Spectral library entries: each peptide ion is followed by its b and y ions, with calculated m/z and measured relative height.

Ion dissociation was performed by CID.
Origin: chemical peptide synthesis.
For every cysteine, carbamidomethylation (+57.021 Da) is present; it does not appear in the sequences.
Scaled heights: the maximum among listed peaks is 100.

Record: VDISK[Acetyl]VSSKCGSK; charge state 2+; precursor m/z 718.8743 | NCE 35
234.1448 2 y2
291.1663 4 y3
328.1867 3 b3
415.2187 4 b4
451.1969 17 y4
493.7795 1 b9++
511.7686 7 y9++
555.2846 28 y10++
573.7948 1 b10++
579.2919 8 y5
585.3243 12 b5
602.3055 7 b11++
611.8267 100 y11++
645.8215 5 b12++
666.3239 23 y6
669.3401 15 y12++
684.3926 10 b6
753.3560 80 y7
771.4247 2 b7
852.4244 56 y8
858.4567 2 b8
986.5517 4 b9
1022.5299 17 y9
1109.5619 22 y10
1146.5823 5 b10
1203.6038 4 b11
1222.6460 3 y11
1290.6359 7 b12

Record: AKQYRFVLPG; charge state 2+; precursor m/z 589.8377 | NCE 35
173.0921 12 y2
200.1394 2 b2
286.1761 8 y3
328.1979 2 b3
385.2445 2 y4
447.2532 2 b7++
490.2716 17 y8++
491.2613 5 b4
503.7953 41 b8++
532.3130 5 y5
552.3217 9 b9++
554.3191 4 y9++
647.3624 2 b5
688.4141 2 y6
794.4308 2 b6
851.4774 6 y7
893.4992 22 b7
979.5359 11 y8
1006.5833 100 b8

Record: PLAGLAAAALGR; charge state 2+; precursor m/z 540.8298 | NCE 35
175.1190 2 y1
211.1441 21 b2
232.1404 8 y2
282.1812 16 b3
339.2027 12 b4
345.2245 11 y3
371.7321 2 y8++
416.2616 23 y4
435.7614 1 y10++
452.2867 38 b5
487.2987 36 y5
492.3035 3 y11++
523.3239 35 b6
558.3358 61 y6
594.3610 19 b7
629.3729 100 y7
665.3981 15 b8
736.4352 10 b9
742.4570 15 y8
799.4785 42 y9
849.5193 8 b10
870.5156 97 y10
906.5407 2 b11
983.5997 7 y11

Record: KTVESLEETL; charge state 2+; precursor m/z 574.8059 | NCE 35
230.1499 2 b2
233.1496 22 y2
329.2183 6 b3
362.1922 9 y3
458.2609 29 b4
491.2348 25 y4
509.2586 100 b9++
545.2930 10 b5
604.3188 6 y5
658.3770 35 b6
691.3509 16 y6
787.4196 36 b7
820.3934 12 y7
916.4622 65 b8
919.4619 4 y8
1017.5099 45 b9
1020.5095 1 y9